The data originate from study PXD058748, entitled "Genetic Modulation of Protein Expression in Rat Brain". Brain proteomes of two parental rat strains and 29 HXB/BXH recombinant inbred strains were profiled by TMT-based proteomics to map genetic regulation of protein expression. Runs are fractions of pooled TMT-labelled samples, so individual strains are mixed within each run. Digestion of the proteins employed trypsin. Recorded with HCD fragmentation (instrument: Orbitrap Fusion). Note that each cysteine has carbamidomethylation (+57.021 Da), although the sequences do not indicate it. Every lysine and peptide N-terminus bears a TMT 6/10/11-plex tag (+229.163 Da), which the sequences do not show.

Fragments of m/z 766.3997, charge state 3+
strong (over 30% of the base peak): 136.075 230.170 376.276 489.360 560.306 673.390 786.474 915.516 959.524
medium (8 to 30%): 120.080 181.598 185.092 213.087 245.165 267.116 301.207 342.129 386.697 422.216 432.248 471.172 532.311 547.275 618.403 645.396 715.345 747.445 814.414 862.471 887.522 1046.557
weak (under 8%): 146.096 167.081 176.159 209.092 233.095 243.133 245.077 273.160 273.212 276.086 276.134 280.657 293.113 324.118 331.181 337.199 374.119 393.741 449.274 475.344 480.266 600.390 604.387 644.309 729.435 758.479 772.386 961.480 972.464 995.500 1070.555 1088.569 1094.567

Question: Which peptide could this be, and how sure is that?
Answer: AMQIIEMYEPDEELK
Confidence in the match: 0.99

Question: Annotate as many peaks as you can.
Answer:
| m/z | ion |
|---|---|
| 136.075 | immonium Y |
| 185.092 | int(PD-CO) |
| 213.087 | int(PD) |
| 230.170 | intact tag |
| 243.133 | int(IE) |
| 245.077 | int(DE) |
| 273.212 | a1 |
| 293.113 | int(YE) |
| 301.207 | b1 |
| 324.118 | int(EPD-H2O) |
| 342.129 | int(EPD) |
| 374.119 | int(DEE) |
| 376.276 | y1 |
| 432.248 | b2 |
| 471.172 | int(EPDE) |
| 480.266 | y6 2+ |
| 489.360 | y2 |
| 532.311 | a3 |
| 560.306 | b3 |
| 600.390 | y3-H2O |
| 618.403 | y3 |
| 645.396 | a4 |
| 673.390 | b4 |
| 729.435 | y4-H2O |
| 747.445 | y4 |
| 758.479 | a5 |
| 786.474 | b5 |
| 862.471 | y5 |
| 887.522 | a6 |
| 915.516 | b6 |
| 959.524 | y6 |
| 1046.557 | b7 |
| 1070.555 | y7-H2O |
| 1088.569 | y7 |

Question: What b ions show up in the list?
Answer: b1, b2, b3, b4, b5, b6 and b7.

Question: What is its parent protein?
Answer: 1-phosphatidylinositol 4,5-bisphosphate phosphodiesterase beta-4 (Plcb4, Q9QW07), residues 268 to 282 (other genes whose proteins hold it: 1).

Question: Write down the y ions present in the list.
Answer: y1, y2, y3, y4, y5, y6 and y7.